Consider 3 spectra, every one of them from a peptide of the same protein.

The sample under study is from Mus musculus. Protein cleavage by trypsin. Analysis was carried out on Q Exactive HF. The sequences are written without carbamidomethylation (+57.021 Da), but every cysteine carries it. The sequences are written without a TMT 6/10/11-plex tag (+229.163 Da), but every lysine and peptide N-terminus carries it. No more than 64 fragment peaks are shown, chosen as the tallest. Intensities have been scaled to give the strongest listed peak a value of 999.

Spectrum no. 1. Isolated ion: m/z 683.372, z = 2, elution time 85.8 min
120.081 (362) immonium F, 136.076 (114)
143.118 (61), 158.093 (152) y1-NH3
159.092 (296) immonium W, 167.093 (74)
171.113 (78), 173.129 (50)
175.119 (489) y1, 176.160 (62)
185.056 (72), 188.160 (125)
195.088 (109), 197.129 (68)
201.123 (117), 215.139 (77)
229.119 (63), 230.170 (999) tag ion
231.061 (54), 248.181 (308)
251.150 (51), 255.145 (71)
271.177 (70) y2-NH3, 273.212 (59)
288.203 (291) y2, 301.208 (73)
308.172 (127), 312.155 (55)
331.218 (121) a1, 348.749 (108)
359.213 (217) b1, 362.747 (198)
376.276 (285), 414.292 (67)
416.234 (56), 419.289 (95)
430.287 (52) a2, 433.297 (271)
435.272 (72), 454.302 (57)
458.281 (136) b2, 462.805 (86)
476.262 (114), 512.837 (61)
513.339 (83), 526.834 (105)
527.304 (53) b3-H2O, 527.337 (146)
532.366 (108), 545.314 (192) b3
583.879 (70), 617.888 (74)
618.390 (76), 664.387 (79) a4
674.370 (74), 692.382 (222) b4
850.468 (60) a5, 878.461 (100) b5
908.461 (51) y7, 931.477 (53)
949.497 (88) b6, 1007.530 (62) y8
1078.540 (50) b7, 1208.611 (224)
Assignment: EVSFWAELR (99%)

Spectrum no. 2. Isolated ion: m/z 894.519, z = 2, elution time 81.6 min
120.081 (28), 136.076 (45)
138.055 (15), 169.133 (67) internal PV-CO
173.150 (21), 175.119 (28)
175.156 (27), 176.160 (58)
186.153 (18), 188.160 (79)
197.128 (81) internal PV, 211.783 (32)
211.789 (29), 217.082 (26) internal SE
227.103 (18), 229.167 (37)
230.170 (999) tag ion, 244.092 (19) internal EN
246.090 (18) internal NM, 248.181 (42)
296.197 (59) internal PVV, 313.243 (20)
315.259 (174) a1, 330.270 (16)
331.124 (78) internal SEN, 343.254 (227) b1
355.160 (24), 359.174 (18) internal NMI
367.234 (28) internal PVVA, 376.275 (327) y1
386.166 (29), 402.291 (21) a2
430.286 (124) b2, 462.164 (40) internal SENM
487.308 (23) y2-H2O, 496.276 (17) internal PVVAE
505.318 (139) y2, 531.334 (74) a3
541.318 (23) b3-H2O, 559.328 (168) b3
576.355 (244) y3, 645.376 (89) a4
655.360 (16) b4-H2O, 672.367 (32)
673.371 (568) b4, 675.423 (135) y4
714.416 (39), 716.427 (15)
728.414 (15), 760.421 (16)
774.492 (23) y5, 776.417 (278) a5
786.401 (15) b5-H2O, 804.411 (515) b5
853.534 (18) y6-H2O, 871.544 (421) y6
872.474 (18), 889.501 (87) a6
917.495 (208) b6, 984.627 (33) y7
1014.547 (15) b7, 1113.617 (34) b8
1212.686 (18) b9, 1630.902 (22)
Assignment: ISENMIPVVAEK (99%)

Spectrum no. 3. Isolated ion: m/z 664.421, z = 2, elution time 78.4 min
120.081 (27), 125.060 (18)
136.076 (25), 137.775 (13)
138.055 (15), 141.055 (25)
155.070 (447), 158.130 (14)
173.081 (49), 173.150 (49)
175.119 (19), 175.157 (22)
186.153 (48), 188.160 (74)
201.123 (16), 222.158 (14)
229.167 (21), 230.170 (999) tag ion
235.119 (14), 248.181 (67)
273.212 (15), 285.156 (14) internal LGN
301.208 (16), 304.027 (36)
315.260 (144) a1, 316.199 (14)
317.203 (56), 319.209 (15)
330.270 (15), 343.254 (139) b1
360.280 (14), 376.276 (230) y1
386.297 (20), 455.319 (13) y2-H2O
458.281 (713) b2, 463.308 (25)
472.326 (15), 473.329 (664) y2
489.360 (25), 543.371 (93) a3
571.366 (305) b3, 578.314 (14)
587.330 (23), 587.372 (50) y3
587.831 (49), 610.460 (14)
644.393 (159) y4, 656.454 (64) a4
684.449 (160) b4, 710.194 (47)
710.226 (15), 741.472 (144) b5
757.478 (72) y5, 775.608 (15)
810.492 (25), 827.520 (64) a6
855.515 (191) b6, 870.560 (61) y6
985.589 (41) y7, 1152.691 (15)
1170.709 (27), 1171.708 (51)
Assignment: LDLLGNPK (99%)

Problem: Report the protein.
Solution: Carboxylesterase 1D (Ces1d, Q8VCT4).

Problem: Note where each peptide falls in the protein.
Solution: LDLLGNPK (305-312), ISENMIPVVAEK (389-400), EVSFWAELR (541-549).

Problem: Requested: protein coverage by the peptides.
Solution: The protein has 565 residues and they cover 29 of them (5%).